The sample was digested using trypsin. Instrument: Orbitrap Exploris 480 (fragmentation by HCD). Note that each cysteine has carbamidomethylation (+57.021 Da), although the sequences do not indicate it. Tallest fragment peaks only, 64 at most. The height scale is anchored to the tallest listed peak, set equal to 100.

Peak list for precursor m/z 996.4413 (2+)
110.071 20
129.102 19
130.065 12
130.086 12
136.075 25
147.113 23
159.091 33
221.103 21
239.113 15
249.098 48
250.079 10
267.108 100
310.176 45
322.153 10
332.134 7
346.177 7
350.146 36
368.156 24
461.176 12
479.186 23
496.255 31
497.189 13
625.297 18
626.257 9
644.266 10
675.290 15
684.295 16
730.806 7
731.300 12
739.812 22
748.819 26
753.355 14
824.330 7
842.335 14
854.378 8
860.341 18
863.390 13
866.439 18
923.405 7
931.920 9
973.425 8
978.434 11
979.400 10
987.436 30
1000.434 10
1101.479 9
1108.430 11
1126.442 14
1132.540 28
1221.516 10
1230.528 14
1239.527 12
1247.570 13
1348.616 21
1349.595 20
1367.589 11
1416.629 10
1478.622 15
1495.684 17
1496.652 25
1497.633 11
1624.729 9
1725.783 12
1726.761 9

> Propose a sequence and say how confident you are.
EHTEFTDHELQEWYK
Conf.: very strong

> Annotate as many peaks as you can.
y1 = 147.113 | y2 = 310.176 | y3 = 496.255 | y4 = 625.297 | y5 = 753.355 | y6 = 866.439 | y8 = 1132.540 | y9 = 1247.570 | y10 = 1348.616 | y11 = 1495.684 | y12 = 1624.729 | y13 = 1725.783 | y13^2+ = 863.390 | y14^2+ = 931.920 | b2 = 267.108 | b3 = 368.156 | b5 = 644.266 | b7 = 860.341 | b9 = 1126.442 | b10 = 1239.527 | b11 = 1367.589 | b11^2+ = 684.295 | b12^2+ = 748.819 | y1-18 = 129.102 | y1-17 = 130.086 | y13-18^2+ = 854.378 | b2-18 = 249.098 | b3-18 = 350.146 | b4-18 = 479.186 | b5-18 = 626.257 | b7-18 = 842.335 | b9-18 = 1108.430 | b10-18 = 1221.516 | b11-18^2+ = 675.290 | b12-18 = 1478.622 | b12-18^2+ = 739.812 | a2 = 239.113 | prec-18^2+ = 987.436 | Imm-H = 110.071 | Imm-Y = 136.075 | Imm-W = 159.091

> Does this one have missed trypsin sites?
None were missed.